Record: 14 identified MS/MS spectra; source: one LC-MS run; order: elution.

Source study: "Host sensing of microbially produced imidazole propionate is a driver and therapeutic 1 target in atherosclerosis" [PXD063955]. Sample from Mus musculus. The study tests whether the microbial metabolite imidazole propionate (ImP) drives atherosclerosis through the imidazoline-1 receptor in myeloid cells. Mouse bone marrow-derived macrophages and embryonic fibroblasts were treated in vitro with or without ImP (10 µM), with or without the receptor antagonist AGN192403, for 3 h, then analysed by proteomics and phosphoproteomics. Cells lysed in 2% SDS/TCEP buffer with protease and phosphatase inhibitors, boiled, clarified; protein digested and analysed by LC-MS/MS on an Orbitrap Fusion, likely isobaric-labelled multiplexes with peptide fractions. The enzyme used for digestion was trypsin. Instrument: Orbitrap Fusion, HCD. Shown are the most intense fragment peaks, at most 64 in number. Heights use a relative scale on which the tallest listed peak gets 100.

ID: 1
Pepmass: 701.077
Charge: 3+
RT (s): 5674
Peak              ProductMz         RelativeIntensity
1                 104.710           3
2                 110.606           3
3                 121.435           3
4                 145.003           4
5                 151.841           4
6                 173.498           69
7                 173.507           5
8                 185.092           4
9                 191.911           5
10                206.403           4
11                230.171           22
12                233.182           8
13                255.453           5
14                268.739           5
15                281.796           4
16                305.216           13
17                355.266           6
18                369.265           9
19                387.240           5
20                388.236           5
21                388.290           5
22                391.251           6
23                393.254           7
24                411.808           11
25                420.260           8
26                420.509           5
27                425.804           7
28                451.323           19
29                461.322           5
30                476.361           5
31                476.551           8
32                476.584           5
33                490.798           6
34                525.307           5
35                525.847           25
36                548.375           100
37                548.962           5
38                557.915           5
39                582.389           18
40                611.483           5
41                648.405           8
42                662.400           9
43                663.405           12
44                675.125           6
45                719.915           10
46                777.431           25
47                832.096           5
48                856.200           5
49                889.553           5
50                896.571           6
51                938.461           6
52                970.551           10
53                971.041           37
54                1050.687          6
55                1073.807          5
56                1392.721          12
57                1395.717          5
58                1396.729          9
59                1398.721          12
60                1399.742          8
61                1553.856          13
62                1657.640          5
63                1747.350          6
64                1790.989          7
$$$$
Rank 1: [TMTpro]-K[TMTpro]IAELC[Carbamidomethyl]DDPK[TMTpro] (99%)
Ion assignments: 451.323 -> y(1) +K[TMTpro]; 548.375 -> y(2) +P; 663.405 -> y(3) +D; 938.461 -> y(5) +C[Carbamidomethyl]D; 369.265 -> b(1)²⁺ +[TMTpro]-K[TMTpro]; 425.804 -> b(2)²⁺ +I; 461.322 -> b(3)²⁺ +A; 1050.687 -> b(4) +E; 525.847 -> b(4)²⁺; 582.389 -> b(5)²⁺ +L; 662.400 -> b(6)²⁺ +C[Carbamidomethyl]; 719.915 -> b(7)²⁺ +D; 1553.856 -> b(8) +D; 777.431 -> b(8)²⁺; 305.216 -> cleaved tag

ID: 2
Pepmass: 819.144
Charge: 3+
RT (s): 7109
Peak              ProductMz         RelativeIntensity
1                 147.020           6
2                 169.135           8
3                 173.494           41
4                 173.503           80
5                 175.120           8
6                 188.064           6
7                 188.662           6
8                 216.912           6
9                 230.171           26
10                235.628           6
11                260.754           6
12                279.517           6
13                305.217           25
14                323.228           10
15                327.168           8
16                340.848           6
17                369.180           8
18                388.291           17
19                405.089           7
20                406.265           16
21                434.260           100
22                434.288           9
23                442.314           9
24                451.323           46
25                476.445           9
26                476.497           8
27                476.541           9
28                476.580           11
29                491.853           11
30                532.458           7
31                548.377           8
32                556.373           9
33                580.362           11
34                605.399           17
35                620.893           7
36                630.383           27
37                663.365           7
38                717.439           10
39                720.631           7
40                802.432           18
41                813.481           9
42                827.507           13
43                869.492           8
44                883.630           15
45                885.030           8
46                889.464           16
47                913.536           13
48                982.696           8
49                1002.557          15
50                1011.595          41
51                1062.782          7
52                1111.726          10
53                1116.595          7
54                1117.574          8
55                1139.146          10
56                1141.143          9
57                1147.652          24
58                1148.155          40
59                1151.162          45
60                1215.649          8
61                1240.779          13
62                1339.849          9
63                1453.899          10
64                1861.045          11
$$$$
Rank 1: [TMTpro]-EPVGDSINVEEVK[TMTpro]K[TMTpro] (99%)
Ion assignments: 451.323 -> y(1) +K[TMTpro]; 883.630 -> y(2) +K[TMTpro]; 442.314 -> y(2)²⁺; 982.696 -> y(3) +V; 491.853 -> y(3)²⁺; 1111.726 -> y(4) +E; 556.373 -> y(4)²⁺; 1240.779 -> y(5) +E; 620.893 -> y(5)²⁺; 1339.849 -> y(6) +V; 1453.899 -> y(7) +N; 827.507 -> y(9)²⁺ +SI; 885.030 -> y(10)²⁺ +D; 913.536 -> y(11)²⁺ +G; 1011.595 -> y(13)²⁺ +PV; 434.260 -> b(1) +[TMTpro]-E; 630.383 -> b(3) +PV; 802.432 -> b(5) +GD; 889.464 -> b(6) +S; 1002.557 -> b(7) +I; 1116.595 -> b(8) +N; 1215.649 -> b(9) +V; 406.265 -> a(1); 813.481 -> precursor-NH3³⁺; 369.180 -> int PVGD; 305.217 -> cleaved tag

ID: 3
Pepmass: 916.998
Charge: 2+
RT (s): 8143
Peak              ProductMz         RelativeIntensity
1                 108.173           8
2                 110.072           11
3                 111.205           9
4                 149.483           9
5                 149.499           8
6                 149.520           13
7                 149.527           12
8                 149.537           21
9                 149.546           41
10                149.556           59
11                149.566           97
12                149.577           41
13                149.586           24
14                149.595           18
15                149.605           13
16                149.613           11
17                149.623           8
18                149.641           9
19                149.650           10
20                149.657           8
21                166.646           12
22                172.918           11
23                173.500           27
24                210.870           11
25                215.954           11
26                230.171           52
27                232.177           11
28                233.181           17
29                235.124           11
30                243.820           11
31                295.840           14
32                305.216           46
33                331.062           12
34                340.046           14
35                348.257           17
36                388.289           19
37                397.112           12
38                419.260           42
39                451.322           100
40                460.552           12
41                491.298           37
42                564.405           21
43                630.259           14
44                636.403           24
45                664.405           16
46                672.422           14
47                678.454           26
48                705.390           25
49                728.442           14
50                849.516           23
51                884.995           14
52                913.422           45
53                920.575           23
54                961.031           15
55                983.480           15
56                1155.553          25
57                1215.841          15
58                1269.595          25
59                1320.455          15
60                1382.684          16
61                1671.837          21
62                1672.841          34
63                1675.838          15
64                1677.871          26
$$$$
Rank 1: [TMTpro]-NYSEDLENLK[TMTpro] (99%)
Ion assignments: 451.322 -> y(1) +K[TMTpro]; 564.405 -> y(2) +L; 678.454 -> y(3) +N; 920.575 -> y(5) +LE; 419.260 -> b(1) +[TMTpro]-N; 913.422 -> b(5); 1155.553 -> b(7) +LE; 1269.595 -> b(8) +N; 1382.684 -> b(9) +L; 305.216 -> cleaved tag

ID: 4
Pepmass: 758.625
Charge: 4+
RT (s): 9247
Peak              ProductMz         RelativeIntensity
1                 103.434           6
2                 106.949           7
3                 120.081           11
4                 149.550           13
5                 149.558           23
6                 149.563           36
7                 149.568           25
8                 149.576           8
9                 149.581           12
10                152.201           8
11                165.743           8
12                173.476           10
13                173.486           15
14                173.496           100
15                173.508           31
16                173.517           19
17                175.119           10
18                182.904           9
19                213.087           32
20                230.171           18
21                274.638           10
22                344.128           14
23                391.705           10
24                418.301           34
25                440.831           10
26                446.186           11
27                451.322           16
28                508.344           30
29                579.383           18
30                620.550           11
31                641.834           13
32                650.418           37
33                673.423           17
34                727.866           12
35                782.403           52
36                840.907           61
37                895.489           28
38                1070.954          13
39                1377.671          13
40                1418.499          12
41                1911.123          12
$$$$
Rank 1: [TMTpro]-YQADIPDMLPEGDSDEREQSK[TMTpro] (90%)
Ion assignments: 451.322 -> y(1) +K[TMTpro]; 641.834 -> y(8)²⁺; 727.866 -> y(10)²⁺ +GD; 840.907 -> y(12)²⁺ +PE; 782.403 -> b(4); 895.489 -> b(5) +I; 344.128 -> int PDM

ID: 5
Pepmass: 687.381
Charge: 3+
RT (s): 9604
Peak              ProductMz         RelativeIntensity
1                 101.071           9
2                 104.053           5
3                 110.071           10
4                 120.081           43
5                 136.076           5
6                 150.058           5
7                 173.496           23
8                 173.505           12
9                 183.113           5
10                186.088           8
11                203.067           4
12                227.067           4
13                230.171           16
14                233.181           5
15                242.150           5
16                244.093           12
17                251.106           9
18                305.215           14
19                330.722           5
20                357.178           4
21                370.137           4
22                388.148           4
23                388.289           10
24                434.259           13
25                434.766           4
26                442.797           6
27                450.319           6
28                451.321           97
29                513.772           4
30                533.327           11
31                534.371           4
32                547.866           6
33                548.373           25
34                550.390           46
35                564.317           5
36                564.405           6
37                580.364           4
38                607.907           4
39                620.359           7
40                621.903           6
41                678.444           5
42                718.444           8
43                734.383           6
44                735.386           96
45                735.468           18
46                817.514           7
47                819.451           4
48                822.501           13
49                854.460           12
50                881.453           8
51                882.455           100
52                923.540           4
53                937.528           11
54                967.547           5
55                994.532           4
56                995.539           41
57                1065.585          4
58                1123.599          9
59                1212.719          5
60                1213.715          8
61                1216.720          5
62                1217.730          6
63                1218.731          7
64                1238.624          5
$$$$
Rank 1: [TMTpro]-EVSDFIQDSGQVK[TMTpro] (90%)
Ion assignments: 451.321 -> y(1) +K[TMTpro]; 550.390 -> y(2) +V; 678.444 -> y(3) +Q; 735.468 -> y(4) +G; 822.501 -> y(5) +S; 937.528 -> y(6) +D; 1065.585 -> y(7) +Q; 434.259 -> b(1) +[TMTpro]-E; 533.327 -> b(2) +V; 620.359 -> b(3) +S; 735.386 -> b(4) +D; 882.455 -> b(5) +F; 995.539 -> b(6) +I; 1123.599 -> b(7) +Q; 1238.624 -> b(8) +D; 718.444 -> y(4)-NH3; 854.460 -> a(5); 967.547 -> a(6); 186.088 -> int GQ; 203.067 -> int SD; 242.150 -> int IQ; 244.093 -> int QD; 357.178 -> int IQD; 388.148 -> int QDSG; 101.071 -> imm. Q; 120.081 -> imm. F; 305.215 -> cleaved tag

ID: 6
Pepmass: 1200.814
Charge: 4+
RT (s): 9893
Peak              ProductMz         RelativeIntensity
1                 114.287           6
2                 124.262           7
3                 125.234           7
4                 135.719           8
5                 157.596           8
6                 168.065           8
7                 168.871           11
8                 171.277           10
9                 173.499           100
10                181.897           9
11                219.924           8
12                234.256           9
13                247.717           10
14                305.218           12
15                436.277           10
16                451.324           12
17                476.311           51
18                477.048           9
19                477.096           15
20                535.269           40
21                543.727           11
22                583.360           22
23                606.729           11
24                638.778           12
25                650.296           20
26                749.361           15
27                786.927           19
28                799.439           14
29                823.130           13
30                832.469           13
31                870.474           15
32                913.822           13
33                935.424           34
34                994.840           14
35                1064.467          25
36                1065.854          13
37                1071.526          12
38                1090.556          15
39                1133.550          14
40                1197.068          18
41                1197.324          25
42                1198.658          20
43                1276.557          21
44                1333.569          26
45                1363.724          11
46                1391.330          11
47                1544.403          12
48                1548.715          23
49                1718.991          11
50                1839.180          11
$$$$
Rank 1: [TMTpro]-K[TMTpro]VDVDEYDENK[TMTpro]FVDEEDGGDGQAGPDEGEVDSC[Carbamidomethyl]LR (90%)
Ion assignments: 535.269 -> y(4); 650.296 -> y(5) +D; 749.361 -> y(6) +V; 935.424 -> y(8) +GE; 1064.467 -> y(9) +E; 1276.557 -> y(11) +PD; 638.778 -> y(11)²⁺; 1333.569 -> y(12) +G; 476.311 -> b(3)²⁺ +[TMTpro]-K[TMTpro]VD; 583.360 -> b(5)²⁺ +VD; 786.927 -> b(8)²⁺ +EYD; 870.474 -> b(14)³⁺; 994.840 -> b(17)³⁺ +EED; 305.218 -> cleaved tag

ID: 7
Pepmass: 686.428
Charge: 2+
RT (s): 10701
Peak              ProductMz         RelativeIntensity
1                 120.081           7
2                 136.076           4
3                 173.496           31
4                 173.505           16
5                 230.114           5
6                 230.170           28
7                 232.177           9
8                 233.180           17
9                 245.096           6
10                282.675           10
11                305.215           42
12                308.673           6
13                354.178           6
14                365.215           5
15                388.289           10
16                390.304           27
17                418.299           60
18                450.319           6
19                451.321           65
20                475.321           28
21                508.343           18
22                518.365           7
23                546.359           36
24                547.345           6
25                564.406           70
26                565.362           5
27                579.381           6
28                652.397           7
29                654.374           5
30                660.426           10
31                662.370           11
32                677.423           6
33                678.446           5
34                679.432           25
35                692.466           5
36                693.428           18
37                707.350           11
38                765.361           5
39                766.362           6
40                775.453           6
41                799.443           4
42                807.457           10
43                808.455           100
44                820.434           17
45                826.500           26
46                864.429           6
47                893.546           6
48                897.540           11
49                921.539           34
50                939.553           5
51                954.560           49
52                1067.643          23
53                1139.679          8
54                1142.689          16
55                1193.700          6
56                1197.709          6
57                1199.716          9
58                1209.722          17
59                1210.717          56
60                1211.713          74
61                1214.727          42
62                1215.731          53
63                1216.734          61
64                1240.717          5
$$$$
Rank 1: [TMTpro]-LGAFDLK[TMTpro] (98%)
Ion assignments: 451.321 -> y(1) +K[TMTpro]; 564.406 -> y(2) +L; 679.432 -> y(3) +D; 826.500 -> y(4) +F; 897.540 -> y(5) +A; 954.560 -> y(6) +G; 418.299 -> b(1) +[TMTpro]-L; 475.321 -> b(2) +G; 546.359 -> b(3) +A; 693.428 -> b(4) +F; 808.455 -> b(5) +D; 921.539 -> b(6) +L; 390.304 -> a(1); 518.365 -> a(3); 893.546 -> a(6); 677.423 -> precursor-H2O²⁺; 120.081 -> imm. F; 305.215 -> cleaved tag

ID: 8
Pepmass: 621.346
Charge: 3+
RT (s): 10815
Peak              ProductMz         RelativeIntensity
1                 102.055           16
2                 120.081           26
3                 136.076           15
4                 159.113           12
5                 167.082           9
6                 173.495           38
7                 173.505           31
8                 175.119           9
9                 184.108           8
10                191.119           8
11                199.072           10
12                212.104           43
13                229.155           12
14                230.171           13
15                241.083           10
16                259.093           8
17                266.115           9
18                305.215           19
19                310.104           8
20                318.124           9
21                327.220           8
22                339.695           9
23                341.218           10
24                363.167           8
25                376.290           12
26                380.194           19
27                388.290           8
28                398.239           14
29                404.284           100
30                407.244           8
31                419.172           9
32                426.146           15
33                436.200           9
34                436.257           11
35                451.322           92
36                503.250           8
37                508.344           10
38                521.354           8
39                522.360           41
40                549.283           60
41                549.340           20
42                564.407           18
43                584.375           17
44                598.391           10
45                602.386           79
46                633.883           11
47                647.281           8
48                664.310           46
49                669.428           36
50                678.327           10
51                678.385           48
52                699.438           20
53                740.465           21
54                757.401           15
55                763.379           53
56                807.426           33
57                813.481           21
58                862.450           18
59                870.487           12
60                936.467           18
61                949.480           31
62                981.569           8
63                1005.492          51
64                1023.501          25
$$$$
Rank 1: [TMTpro]-MLEEESVAFAK[TMTpro] (99%)
Ion assignments: 451.322 -> y(1) +K[TMTpro]; 522.360 -> y(2) +A; 669.428 -> y(3) +F; 740.465 -> y(4) +A; 436.257 -> b(1) +[TMTpro]-M; 549.340 -> b(2) +L; 678.385 -> b(3) +E; 807.426 -> b(4) +E; 936.467 -> b(5) +E; 1023.501 -> b(6) +S; 1005.492 -> b(6)-H2O; 102.055 -> imm. E; 120.081 -> imm. F; 305.215 -> cleaved tag
Probable co-eluting peptide: [TMTpro]-VPTPNVSVVDLTC[Carbamidomethyl]R (3+, m/z 621.01): 175.119 -> y(1); 436.200 -> y(3); 549.283 -> y(4); 602.386 -> b(3); 664.310 -> y(5); 699.438 -> b(4); 763.379 -> y(6); 813.481 -> b(5); 862.450 -> y(7); 949.480 -> y(8)

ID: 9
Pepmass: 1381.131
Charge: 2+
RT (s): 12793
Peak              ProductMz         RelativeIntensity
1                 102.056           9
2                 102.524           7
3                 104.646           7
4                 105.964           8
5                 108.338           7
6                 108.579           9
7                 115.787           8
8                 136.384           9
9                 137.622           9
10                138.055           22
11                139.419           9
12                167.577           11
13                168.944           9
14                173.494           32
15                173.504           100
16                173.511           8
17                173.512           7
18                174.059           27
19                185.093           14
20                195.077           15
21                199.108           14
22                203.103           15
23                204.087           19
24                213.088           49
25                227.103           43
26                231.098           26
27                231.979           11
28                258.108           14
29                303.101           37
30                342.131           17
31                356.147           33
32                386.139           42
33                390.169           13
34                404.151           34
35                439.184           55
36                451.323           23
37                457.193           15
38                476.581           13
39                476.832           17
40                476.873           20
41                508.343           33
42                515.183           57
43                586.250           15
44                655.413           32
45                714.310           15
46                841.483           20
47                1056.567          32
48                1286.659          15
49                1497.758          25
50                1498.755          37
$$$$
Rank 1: [Acetyl]-METEQPEETFPNTETNGEFGK[TMTpro] (99%)
Ion assignments: 451.323 -> y(1) +K[TMTpro]; 508.343 -> y(2) +G; 655.413 -> y(3) +F; 841.483 -> y(5) +GE; 1056.567 -> y(7) +TN; 1286.659 -> y(9) +TE; 1497.758 -> y(11) +PN; 174.059 -> b(1) +[Acetyl]-M; 303.101 -> b(2) +E; 404.151 -> b(3) +T; 386.139 -> b(3)-H2O; 515.183 -> b(4)-H2O; 356.147 -> int PEE; 457.193 -> int PEET; 102.056 -> imm. E; 1498.755 -> y(11) 13C

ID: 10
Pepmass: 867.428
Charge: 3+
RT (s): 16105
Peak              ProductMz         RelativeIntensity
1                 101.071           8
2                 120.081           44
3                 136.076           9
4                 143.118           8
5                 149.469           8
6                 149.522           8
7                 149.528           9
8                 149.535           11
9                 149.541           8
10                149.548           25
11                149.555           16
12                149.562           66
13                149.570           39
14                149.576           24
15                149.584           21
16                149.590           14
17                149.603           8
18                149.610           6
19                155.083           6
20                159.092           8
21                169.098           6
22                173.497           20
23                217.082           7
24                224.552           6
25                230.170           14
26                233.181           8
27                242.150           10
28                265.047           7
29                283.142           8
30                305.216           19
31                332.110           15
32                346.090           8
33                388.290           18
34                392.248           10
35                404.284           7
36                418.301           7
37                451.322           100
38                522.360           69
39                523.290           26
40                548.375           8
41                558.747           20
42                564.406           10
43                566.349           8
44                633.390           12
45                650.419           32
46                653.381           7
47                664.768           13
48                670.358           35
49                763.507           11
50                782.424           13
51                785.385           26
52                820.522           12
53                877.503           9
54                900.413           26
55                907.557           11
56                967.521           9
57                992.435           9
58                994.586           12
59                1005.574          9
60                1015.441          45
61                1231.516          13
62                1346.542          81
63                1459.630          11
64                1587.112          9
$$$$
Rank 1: [TMTpro]-SMFDDDTDDIFSSGLQAK[TMTpro] (99%)
Ion assignments: 451.322 -> y(1) +K[TMTpro]; 522.360 -> y(2) +A; 650.419 -> y(3) +Q; 763.507 -> y(4) +L; 820.522 -> y(5) +G; 907.557 -> y(6) +S; 994.586 -> y(7) +S; 392.248 -> b(1) +[TMTpro]-S; 523.290 -> b(2) +M; 670.358 -> b(3) +F; 785.385 -> b(4) +D; 900.413 -> b(5) +D; 1015.441 -> b(6) +D; 1231.516 -> b(8) +TD; 1346.542 -> b(9) +D; 1459.630 -> b(10) +I; 633.390 -> y(3)-NH3; 217.082 -> int DT; 242.150 -> int LQ; 332.110 -> int DDT; 346.090 -> int DDD; 101.071 -> imm. Q; 120.081 -> imm. F; 305.216 -> cleaved tag

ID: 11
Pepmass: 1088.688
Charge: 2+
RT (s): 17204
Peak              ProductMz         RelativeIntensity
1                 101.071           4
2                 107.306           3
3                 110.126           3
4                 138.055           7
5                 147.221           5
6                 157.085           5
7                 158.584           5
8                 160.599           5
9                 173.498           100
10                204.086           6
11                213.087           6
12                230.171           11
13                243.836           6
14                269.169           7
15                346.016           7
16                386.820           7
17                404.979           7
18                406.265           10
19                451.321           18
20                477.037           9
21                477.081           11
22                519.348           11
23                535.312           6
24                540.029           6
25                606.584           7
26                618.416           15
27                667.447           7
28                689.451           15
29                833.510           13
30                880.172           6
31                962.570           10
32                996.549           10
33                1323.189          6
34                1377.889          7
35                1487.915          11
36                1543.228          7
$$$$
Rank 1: [TMTpro]-TIVAPSVVSILNINK[TMTpro] (90%)
Ion assignments: 451.321 -> y(1) +K[TMTpro]; 1487.915 -> y(11); 406.265 -> b(1) +[TMTpro]-T; 519.348 -> b(2) +I; 618.416 -> b(3) +V; 689.451 -> b(4) +A

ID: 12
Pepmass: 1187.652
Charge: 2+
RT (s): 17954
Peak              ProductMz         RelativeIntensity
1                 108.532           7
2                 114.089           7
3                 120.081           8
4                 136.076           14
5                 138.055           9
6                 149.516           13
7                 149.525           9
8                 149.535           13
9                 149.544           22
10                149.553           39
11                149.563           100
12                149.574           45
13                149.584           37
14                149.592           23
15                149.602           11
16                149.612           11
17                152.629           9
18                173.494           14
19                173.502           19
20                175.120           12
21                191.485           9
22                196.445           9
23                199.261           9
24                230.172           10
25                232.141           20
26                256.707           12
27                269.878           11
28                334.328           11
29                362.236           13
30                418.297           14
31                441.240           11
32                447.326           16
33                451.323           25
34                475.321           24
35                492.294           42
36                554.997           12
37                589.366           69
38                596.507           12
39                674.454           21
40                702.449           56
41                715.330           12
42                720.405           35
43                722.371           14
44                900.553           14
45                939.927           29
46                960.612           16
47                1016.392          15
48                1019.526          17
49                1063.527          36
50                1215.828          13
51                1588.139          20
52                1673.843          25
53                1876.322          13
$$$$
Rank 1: [TMTpro]-GINLPTPTGLSPSDLDAFVR (90%)
Ion assignments: 175.120 -> y(1) +R; 492.294 -> y(4) +AFV; 720.405 -> y(6) +LD; 1019.526 -> y(9) +PSD; 362.236 -> b(1) +[TMTpro]-G; 475.321 -> b(2) +I; 589.366 -> b(3) +N; 702.449 -> b(4) +L; 900.553 -> b(6) +PT; 447.326 -> a(2); 674.454 -> a(4); 120.081 -> imm. F

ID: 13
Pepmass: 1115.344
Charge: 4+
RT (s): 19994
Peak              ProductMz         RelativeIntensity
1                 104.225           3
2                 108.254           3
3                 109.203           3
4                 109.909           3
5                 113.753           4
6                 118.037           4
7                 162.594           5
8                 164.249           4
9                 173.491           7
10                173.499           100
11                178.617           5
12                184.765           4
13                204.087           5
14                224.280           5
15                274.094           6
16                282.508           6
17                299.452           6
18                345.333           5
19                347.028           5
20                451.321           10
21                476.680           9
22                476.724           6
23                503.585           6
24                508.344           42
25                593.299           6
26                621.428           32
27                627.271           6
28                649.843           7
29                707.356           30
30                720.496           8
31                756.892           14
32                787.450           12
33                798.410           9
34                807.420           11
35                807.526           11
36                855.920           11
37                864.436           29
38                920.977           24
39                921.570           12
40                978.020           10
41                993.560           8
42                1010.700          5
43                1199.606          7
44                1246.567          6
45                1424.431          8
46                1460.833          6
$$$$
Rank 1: [TMTpro]-MIHTPDADLDVTNILQADEPTTLATNTLDLNSVLGK[TMTpro] (90%)
Ion assignments: 451.321 -> y(1) +K[TMTpro]; 508.344 -> y(2) +G; 621.428 -> y(3) +L; 720.496 -> y(4) +V; 807.526 -> y(5) +S; 921.570 -> y(6) +N; 787.450 -> b(4); 593.299 -> b(8)²⁺; 649.843 -> b(9)²⁺ +L; 707.356 -> b(10)²⁺ +D; 756.892 -> b(11)²⁺ +V; 807.420 -> b(12)²⁺ +T; 864.436 -> b(13)²⁺ +N; 920.977 -> b(14)²⁺ +I; 1460.833 -> y(11)-NH3; 798.410 -> b(12)-H2O²⁺; 855.920 -> b(13)-NH3²⁺

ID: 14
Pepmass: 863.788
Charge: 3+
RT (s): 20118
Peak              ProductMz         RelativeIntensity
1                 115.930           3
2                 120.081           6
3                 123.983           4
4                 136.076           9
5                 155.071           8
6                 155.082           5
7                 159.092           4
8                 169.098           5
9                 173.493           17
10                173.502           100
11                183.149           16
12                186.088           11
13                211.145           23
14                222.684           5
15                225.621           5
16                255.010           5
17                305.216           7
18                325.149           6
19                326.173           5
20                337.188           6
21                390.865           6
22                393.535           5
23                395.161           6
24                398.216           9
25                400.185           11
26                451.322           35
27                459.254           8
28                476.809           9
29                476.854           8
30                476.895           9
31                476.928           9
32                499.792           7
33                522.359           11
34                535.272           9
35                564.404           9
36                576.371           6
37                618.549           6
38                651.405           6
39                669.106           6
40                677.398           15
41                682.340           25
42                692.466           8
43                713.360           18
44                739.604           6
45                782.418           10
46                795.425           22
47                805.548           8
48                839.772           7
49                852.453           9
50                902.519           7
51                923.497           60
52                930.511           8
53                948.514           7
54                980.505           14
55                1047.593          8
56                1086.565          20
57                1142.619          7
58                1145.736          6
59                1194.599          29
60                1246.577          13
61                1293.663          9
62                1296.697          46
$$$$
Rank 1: [TMTpro]-DDFLGQVDVPLYPLPTENPR (99%)
Ion assignments: 713.360 -> y(6); 923.497 -> y(8) +PL; 1086.565 -> y(9) +Y; 1296.697 -> y(11) +PL; 535.272 -> b(2) +[TMTpro]-DD; 682.340 -> b(3) +F; 795.425 -> b(4) +L; 852.453 -> b(5) +G; 980.505 -> b(6) +Q; 1194.599 -> b(8) +VD; 1293.663 -> b(9) +V; 400.185 -> int GQVD; 120.081 -> imm. F; 136.076 -> imm. Y; 305.216 -> cleaved tag